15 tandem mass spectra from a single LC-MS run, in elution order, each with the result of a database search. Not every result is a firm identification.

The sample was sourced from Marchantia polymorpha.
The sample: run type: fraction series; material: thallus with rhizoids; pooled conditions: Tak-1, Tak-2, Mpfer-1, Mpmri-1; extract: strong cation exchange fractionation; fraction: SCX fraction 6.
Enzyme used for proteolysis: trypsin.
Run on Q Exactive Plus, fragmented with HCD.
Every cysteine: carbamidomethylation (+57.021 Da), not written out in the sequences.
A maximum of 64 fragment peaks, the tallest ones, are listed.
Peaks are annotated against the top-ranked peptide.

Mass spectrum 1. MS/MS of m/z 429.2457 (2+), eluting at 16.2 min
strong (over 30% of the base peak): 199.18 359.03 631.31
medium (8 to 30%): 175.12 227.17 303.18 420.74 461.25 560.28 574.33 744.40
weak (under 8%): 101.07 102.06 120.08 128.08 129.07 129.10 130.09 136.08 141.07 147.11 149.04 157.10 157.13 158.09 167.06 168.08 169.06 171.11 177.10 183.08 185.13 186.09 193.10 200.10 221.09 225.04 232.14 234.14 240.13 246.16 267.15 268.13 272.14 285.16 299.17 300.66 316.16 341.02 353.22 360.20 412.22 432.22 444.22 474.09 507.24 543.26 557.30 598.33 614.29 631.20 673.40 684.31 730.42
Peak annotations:
- 175.12: y1 +R
- 303.18: y2 +Q
- 432.22: y3 +E
- 560.28: y4 +Q
- 631.31: y5 +A
- 316.16: y5++
- 744.40: y6 +I
- 227.17: b2 +LI
- 158.09: y1-NH3
- 543.26: y4-NH3
- 614.29: y5-NH3
- 199.18: a2
- 157.13: internal-IA-CO
- 185.13: internal-IA
- 200.10: internal-AQ
- 101.07: Q immonium
- 102.06: E immonium
Proposed peptide: LIAQEQR
ID confidence: 0.75
Also possible: LLAQEQR - 0.20
Another precursor seems to contribute: QGVITQGR, charge 2, m/z 429.74; its peaks: b2 186.09, y2 232.14, b3 285.16, y3 360.20, y4 461.25, y5 574.33, y6 673.40, y7 730.42

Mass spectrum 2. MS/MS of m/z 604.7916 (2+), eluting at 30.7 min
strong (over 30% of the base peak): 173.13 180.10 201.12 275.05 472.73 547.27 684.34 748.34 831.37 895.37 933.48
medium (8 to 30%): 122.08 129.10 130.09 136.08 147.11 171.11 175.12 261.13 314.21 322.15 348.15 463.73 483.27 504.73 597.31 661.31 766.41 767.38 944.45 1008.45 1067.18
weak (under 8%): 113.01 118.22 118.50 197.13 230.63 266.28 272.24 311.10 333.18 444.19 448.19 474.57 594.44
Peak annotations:
- 175.12: y1 +R
- 322.15: y2 +M[+15.9949]
- 547.27: y4 +PQ
- 661.31: y5 +N
- 748.34: y6 +S
- 895.37: y7 +M[+15.9949]
- 448.19: y7++
- 504.73: y8++ +I
- 201.12: b2 +SI
- 314.21: b3 +I
- 483.27: y4-CH4SO
- 597.31: y5-CH4SO
- 684.34: y6-CH4SO
- 831.37: y7-CH4SO
- 472.73: y8-CH4SO++
- 173.13: a2
- 261.13: internal-IM[+15.9949]
Proposed peptide: SIIM[+15.9949]SNPQM[+15.9949]R
ID confidence: 0.99

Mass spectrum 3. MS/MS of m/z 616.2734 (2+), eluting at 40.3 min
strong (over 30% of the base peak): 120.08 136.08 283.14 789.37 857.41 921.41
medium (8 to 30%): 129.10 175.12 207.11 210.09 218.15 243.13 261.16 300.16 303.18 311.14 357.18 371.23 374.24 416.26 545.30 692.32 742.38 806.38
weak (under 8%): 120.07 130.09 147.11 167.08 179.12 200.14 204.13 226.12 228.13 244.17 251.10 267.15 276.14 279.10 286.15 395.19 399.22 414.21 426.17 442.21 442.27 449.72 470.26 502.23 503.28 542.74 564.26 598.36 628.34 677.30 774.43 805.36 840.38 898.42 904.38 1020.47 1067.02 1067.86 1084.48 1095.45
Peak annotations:
- 175.12: y1 +R
- 303.18: y2 +Q
- 416.26: y3 +I
- 545.30: y4 +E
- 806.38: y6 +NM[+15.9949]
- 921.41: y7 +D
- 1084.48: y8 +Y
- 542.74: y8++
- 311.14: b2 +FY
- 426.17: b3 +D
- 286.15: y2-NH3
- 628.34: y5-CH4SO
- 742.38: y6-CH4SO
- 789.37: y6-NH3
- 395.19: y6-NH3++
- 857.41: y7-CH4SO
- 904.38: y7-NH3
- 1020.47: y8-CH4SO
- 283.14: a2
- 243.13: internal-EI
- 251.10: internal-YD-CO
- 279.10: internal-YD
- 120.08: F immonium
- 136.08: Y immonium
Proposed peptide: FYDNM[+15.9949]EIQR
ID confidence: 0.99

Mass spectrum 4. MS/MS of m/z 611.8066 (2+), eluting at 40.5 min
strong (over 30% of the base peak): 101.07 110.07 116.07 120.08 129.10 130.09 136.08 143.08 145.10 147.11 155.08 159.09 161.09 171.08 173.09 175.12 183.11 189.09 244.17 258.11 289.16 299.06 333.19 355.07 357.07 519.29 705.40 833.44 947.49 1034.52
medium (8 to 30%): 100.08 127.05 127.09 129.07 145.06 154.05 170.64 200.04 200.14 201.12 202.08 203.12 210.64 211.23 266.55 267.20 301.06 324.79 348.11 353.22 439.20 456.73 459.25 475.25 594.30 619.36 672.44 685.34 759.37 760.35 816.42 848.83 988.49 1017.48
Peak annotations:
- 147.11: y1 +K
- 333.19: y2 +W
- 519.29: y4 +SV
- 705.40: y6 +SV
- 833.44: y7 +Q
- 947.49: y8 +N
- 1034.52: y9 +S
- 189.09: b2 +TS
- 129.10: y1-H2O
- 130.09: y1-NH3
- 816.42: y7-NH3
- 1017.48: y9-NH3
- 171.08: b2-H2O
- 258.11: b3-H2O
- 161.09: a2
- 101.07: Q immonium
- 159.09: W immonium
Proposed peptide: TSSNQSVSVWK
ID confidence: 0.99

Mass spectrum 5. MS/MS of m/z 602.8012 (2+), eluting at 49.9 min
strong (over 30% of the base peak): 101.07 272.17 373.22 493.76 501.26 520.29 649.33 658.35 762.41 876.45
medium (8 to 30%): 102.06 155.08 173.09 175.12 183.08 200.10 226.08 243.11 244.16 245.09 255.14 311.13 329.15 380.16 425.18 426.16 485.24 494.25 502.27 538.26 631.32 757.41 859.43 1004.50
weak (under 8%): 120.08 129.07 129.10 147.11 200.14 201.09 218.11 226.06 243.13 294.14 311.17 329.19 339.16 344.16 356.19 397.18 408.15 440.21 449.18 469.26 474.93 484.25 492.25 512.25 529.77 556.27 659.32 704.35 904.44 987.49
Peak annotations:
- 175.12: y1 +R
- 272.17: y2 +P
- 373.22: y3 +T
- 520.29: y4 +F
- 649.33: y5 +E
- 762.41: y6 +L
- 876.45: y7 +N
- 201.09: b2 +EA
- 329.15: b3 +Q
- 556.27: b5 +NL
- 255.14: y2-NH3
- 356.19: y3-NH3
- 502.27: y4-H2O
- 631.32: y5-H2O
- 859.43: y7-NH3
- 987.49: y8-NH3
- 493.76: y8-H2O++
- 494.25: y8-NH3++
- 529.77: y9-NH3++
- 183.08: b2-H2O
- 311.13: b3-H2O
- 425.18: b4-H2O
- 426.16: b4-NH3
- 538.26: b5-H2O
- 102.06: a1
- 173.09: a2
- 200.10: internal-AQ
- 243.11: internal-QN
- 101.07: Q immonium
- 120.08: F immonium
Proposed peptide: EAQNLEFTPR
ID confidence: 0.99

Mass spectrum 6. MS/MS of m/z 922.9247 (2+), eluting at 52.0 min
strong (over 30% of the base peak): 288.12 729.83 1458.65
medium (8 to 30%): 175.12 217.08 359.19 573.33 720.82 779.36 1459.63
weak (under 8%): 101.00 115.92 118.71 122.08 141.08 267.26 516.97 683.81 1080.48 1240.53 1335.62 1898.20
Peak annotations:
- 175.12: y1 +R
- 573.33: y5
- 1080.48: y9
- 1458.65: y13
- 729.83: y13++
- 779.36: y14++ +V
- 217.08: b2 +SE
- 288.12: b3 +A
- 720.82: y13-H2O++
Proposed peptide: SEAVPGSHNDYDIGVER
ID confidence: 0.90

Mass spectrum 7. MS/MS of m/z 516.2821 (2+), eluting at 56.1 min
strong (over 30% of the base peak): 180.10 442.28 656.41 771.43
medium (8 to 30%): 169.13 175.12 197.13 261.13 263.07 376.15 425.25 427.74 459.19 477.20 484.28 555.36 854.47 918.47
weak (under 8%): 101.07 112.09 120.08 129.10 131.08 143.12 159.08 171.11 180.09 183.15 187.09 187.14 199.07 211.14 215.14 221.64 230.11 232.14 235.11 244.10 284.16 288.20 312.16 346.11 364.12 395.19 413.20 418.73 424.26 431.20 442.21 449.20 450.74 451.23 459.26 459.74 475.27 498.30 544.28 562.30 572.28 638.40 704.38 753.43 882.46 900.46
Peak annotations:
- 175.12: y1 +R
- 232.14: y2 +G
- 442.28: y4 +PL
- 221.64: y4++
- 555.36: y5 +I
- 656.41: y6 +T
- 771.43: y7 +D
- 918.47: y8 +M[+15.9949]
- 459.74: y8++
- 261.13: b2 +IM[+15.9949]
- 376.15: b3 +D
- 477.20: b4 +T
- 424.26: y4-H2O
- 425.25: y4-NH3
- 638.40: y6-H2O
- 753.43: y7-H2O
- 854.47: y8-CH4SO
- 900.46: y8-H2O
- 427.74: y8-CH4SO++
- 451.23: y8-NH3++
- 197.13: b2-CH4SO
- 312.16: b3-CH4SO
- 413.20: b4-CH4SO
- 459.19: b4-H2O
- 572.28: b5-H2O
- 449.20: a4
- 484.28: parent-CH4SO++
- 143.12: internal-LG-CO
- 171.11: internal-LG
- 183.15: internal-IP-CO
- 187.14: internal-TI-CO
- 211.14: internal-IP
- 215.14: internal-TI
- 263.07: internal-M[+15.9949]D
- 346.11: internal-M[+15.9949]DT-H2O
- 364.12: internal-M[+15.9949]DT
- 112.09: R-NH3 immonium
Proposed peptide: IM[+15.9949]DTIPLGR
ID confidence: 0.99

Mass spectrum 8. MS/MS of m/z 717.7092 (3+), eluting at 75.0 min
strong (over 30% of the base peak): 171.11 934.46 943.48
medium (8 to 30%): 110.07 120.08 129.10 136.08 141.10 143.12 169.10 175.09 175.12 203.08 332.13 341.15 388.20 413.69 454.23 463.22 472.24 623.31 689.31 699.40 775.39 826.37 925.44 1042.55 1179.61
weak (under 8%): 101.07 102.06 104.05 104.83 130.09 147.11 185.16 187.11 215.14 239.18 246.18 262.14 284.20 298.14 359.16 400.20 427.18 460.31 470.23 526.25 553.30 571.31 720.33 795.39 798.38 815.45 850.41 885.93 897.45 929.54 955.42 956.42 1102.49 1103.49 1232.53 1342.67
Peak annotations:
- 175.12: y1 +R
- 775.39: y7
- 388.20: y7++
- 943.48: y9 +PA
- 472.24: y9++
- 1042.55: y10 +V
- 1179.61: y11 +H
- 1342.67: y12 +Y
- 850.41: y15++ +EEV
- 885.93: y16++ +A
- 934.46: y17++ +P
- 623.31: y17+++
- 171.11: b2 +VA
- 284.20: b3 +I
- 143.12: a2
- 141.10: internal-PA-CO
- 169.10: internal-PA
- 187.11: internal-SV
- 298.14: internal-PAE
- 400.20: internal-VYH
- 427.18: internal-PAEE
- 526.25: internal-PAEEV
- 689.31: internal-PAEEVY
- 102.06: E immonium
- 110.07: H immonium
- 136.08: Y immonium
Proposed peptide: VAIPAEEVYHVPAPETSSVR
ID confidence: 0.99
Another precursor seems to contribute: MAEFCGFETVDK, charge 2, m/z 717.31; its peaks: y1 147.11, b2 203.08, y2 262.14, b3 332.13, y7 795.39, y8 955.42, y9 1102.49

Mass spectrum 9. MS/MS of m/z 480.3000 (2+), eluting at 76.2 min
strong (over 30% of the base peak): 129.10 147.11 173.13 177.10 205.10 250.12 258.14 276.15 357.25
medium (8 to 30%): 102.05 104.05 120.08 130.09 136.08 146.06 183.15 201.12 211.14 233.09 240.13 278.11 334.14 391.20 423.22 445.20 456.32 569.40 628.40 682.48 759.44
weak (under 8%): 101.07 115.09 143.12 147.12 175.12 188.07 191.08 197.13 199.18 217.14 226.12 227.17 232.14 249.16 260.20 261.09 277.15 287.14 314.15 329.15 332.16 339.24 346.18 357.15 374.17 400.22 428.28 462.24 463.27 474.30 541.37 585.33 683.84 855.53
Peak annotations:
- 147.11: y1 +K
- 260.20: y2 +L
- 357.25: y3 +P
- 456.32: y4 +V
- 569.40: y5 +L
- 682.48: y6 +I
- 278.11: b2 +NY
- 391.20: b3 +I
- 129.10: y1-H2O
- 130.09: y1-NH3
- 339.24: y3-H2O
- 261.09: b2-NH3
- 374.17: b3-NH3
- 585.33: b5-H2O
- 250.12: a2
- 183.15: internal-PL-CO
- 197.13: internal-VP
- 199.18: internal-IL-CO
- 211.14: internal-PL
- 227.17: internal-IL
- 249.16: internal-YI-CO
- 277.15: internal-YI
- 136.08: Y immonium
Proposed peptide: NYILVPLK
ID confidence: 0.99

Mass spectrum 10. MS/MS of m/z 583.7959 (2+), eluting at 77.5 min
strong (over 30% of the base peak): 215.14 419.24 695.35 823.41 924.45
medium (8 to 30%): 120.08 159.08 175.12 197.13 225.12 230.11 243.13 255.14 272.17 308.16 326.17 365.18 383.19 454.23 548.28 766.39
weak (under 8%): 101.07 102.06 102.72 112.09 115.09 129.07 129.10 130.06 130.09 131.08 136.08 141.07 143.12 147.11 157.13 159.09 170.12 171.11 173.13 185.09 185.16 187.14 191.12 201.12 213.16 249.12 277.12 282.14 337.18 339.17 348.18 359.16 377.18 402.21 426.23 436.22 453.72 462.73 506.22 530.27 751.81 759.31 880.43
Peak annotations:
- 175.12: y1 +R
- 272.17: y2 +P
- 419.24: y3 +F
- 548.28: y4 +E
- 695.35: y5 +F
- 348.18: y5++
- 766.39: y6 +A
- 823.41: y7 +G
- 924.45: y8 +T
- 462.73: y8++
- 243.13: b2 +EI
- 255.14: y2-NH3
- 402.21: y3-NH3
- 530.27: y4-H2O
- 453.72: y8-H2O++
- 225.12: b2-H2O
- 326.17: b3-H2O
- 383.19: b4-H2O
- 454.23: b5-H2O
- 102.06: a1
- 215.14: a2
- 101.07: internal-GA-CO
- 129.07: internal-GA
- 131.08: internal-TG-CO
- 141.07: internal-TG-H2O
- 159.08: internal-TG
- 230.11: internal-TGA
- 249.12: internal-FE-CO
- 277.12: internal-FE
- 377.18: internal-TGAF
- 112.09: R-NH3 immonium
- 120.08: F immonium
Proposed peptide: EITGAFEFPR
ID confidence: 0.99

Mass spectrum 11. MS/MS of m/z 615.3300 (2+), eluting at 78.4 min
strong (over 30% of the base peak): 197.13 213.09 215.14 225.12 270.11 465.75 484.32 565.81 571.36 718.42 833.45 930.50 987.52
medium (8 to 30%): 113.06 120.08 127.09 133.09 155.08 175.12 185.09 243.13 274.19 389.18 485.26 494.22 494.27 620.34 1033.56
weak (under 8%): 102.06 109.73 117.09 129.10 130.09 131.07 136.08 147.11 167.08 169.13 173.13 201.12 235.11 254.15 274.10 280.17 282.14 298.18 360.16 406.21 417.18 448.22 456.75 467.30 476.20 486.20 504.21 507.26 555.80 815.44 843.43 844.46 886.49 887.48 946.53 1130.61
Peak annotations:
- 175.12: y1 +R
- 274.19: y2 +V
- 484.32: y4 +PI
- 571.36: y5 +S
- 718.42: y6 +F
- 833.45: y7 +D
- 930.50: y8 +P
- 465.75: y8++
- 987.52: y9 +G
- 494.27: y9++
- 243.13: b2 +EL
- 467.30: y4-NH3
- 815.44: y7-H2O
- 456.75: y8-H2O++
- 485.26: y9-H2O++
- 225.12: b2-H2O
- 282.14: b3-H2O
- 102.06: a1
- 215.14: a2
- 127.09: internal-GP-CO
- 155.08: internal-GP
- 167.08: internal-SP-H2O
- 185.09: internal-SP
- 213.09: internal-PD
- 235.11: internal-FS
- 270.11: internal-GPD
- 280.17: internal-SPI-H2O
- 298.18: internal-SPI
- 360.16: internal-PDF
- 417.18: internal-GPDF
- 120.08: F immonium
Proposed peptide: ELGPDFSPIVR
ID confidence: 0.99

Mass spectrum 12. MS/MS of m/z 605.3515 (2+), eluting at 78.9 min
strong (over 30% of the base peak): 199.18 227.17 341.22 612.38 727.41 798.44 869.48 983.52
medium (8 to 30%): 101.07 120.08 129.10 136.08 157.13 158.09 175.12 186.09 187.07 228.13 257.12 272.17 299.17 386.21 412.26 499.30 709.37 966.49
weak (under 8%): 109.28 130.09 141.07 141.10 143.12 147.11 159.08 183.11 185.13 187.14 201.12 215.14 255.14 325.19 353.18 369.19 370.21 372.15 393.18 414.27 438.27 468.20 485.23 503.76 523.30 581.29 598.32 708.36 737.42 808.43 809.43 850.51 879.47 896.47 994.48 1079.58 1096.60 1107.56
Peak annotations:
- 175.12: y1 +R
- 272.17: y2 +P
- 386.21: y3 +N
- 499.30: y4 +I
- 612.38: y5 +L
- 727.41: y6 +D
- 798.44: y7 +A
- 869.48: y8 +A
- 983.52: y9 +N
- 1096.60: y10 +L
- 227.17: b2 +LL
- 341.22: b3 +N
- 412.26: b4 +A
- 598.32: b6 +AD
- 158.09: y1-NH3
- 255.14: y2-NH3
- 369.19: y3-NH3
- 966.49: y9-NH3
- 1079.58: y10-NH3
- 581.29: b6-NH3
- 199.18: a2
- 159.08: internal-AD-CO
- 186.09: internal-NA
- 187.07: internal-AD
- 228.13: internal-LN
- 257.12: internal-NAA
- 299.17: internal-LNA
- 325.19: internal-INP
- 370.21: internal-LNAA
- 372.15: internal-NAAD
- 438.27: internal-LINP
Proposed peptide: LLNAADLINPR
ID confidence: 0.99

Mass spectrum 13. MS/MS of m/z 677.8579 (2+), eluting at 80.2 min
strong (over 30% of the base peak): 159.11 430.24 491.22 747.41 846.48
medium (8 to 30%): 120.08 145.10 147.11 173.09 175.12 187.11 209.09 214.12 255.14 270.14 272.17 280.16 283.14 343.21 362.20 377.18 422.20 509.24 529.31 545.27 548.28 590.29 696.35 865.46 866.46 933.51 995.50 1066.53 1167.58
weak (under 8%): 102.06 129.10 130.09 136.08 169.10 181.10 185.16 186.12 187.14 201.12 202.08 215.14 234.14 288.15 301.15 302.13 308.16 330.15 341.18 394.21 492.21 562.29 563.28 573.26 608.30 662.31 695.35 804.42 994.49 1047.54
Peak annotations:
- 175.12: y1 +R
- 272.17: y2 +P
- 343.21: y3 +A
- 430.24: y4 +S
- 529.31: y5 +V
- 747.41: y7 +AF
- 846.48: y8 +V
- 933.51: y9 +S
- 209.09: b2 +[-17.0265]-QP
- 308.16: b3 +V
- 422.20: b4 +N
- 509.24: b5 +S
- 608.30: b6 +V
- 255.14: y2-NH3
- 491.22: b5-H2O
- 590.29: b6-H2O
- 662.31: b7-NH3
- 994.49: b10-H2O
- 1066.53: b11-NH3
- 181.10: a2
- 280.16: a3
- 394.21: a4
- 169.10: internal-AP
- 186.12: internal-VN-CO
- 202.08: internal-NS
- 214.12: internal-VN
- 283.14: internal-VNS-H2O
- 301.15: internal-VNS
- 120.08: F immonium
Proposed peptide: [-17.0265]-QPVNSVAFVSAPR
ID confidence: 0.99
Another precursor seems to contribute: SVTAEGLFWGASK, charge 2, m/z 676.85; its peaks: y1 147.11, b2 187.11, y2 234.14, b3 288.15, y4 362.20, y5 548.28, y6 695.35, y8 865.46

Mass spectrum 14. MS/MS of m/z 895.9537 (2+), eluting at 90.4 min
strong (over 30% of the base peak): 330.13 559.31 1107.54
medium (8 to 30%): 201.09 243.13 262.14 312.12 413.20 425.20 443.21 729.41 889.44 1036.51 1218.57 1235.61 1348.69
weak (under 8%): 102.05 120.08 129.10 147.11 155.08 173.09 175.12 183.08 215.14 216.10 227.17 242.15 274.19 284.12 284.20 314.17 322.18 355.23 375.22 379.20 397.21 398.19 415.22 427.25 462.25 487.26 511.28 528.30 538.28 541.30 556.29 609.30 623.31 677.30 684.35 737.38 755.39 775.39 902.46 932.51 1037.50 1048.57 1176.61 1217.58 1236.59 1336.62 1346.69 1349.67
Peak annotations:
- 147.11: y1 +K
- 262.14: y2 +D
- 375.22: y3 +I
- 462.25: y4 +S
- 559.31: y5 +P
- 729.41: y7 +GI
- 889.44: y8 +C
- 1036.51: y9 +F
- 1107.54: y10 +A
- 1235.61: y11 +Q
- 1348.69: y12 +L
- 201.09: b2 +EA
- 330.13: b3 +E
- 443.21: b4 +L
- 556.29: b5 +L
- 684.35: b6 +Q
- 755.39: b7 +A
- 902.46: b8 +F
- 129.10: y1-H2O
- 541.30: y5-H2O
- 1218.57: y11-NH3
- 609.30: y11-H2O++
- 183.08: b2-H2O
- 312.12: b3-H2O
- 425.20: b4-H2O
- 538.28: b5-H2O
- 737.38: b7-H2O
- 102.05: a1
- 173.09: a2
- 415.22: a4
- 528.30: a5
- 215.14: internal-EL-CO
- 227.17: internal-LL
- 242.15: internal-LQ
- 243.13: internal-EL
- 314.17: internal-AEL
- 355.23: internal-LLQ
- 413.20: internal-PSID
- 427.25: internal-AELL
- 120.08: F immonium
Proposed peptide: EAELLQAFCGIPSIDK
ID confidence: 0.99

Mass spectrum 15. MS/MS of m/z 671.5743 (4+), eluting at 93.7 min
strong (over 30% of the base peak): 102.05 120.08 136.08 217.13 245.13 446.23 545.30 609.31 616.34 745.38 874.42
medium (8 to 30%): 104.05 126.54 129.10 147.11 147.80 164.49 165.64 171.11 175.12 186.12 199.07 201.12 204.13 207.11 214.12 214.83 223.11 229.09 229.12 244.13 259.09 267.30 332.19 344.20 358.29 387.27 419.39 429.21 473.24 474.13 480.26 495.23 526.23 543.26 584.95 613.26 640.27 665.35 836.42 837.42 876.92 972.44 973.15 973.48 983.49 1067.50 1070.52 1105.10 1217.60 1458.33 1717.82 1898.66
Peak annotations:
- 147.11: y1 +K
- 204.13: y2 +G
- 332.19: y3 +Q
- 446.23: y4 +N
- 545.30: y5 +V
- 616.34: y6 +A
- 745.38: y7 +E
- 874.42: y8 +E
- 973.48: y9 +V
- 1217.60: y11 +PF
- 609.31: y11++
- 1070.52: y19++
- 972.44: b9
- 129.10: y1-H2O
- 186.12: y2-H2O
- 429.21: y4-NH3
- 199.07: b2-H2O
- 526.23: b5-H2O
- 613.26: b6-H2O
- 1067.50: b10-H2O
- 102.05: a1
- 171.11: internal-AV
- 201.12: internal-SL
- 214.12: internal-VN
- 229.09: internal-NN
- 229.12: internal-VE
- 245.13: internal-LM
- 259.09: internal-EE
- 344.20: internal-PFV
- 473.24: internal-PFVE
- 495.23: internal-LMSY
- 104.05: M immonium
- 120.08: F immonium
- 136.08: Y immonium
Proposed peptide: ESVNNSLNNLMSYPFVEEAVNQGK
ID confidence: 0.99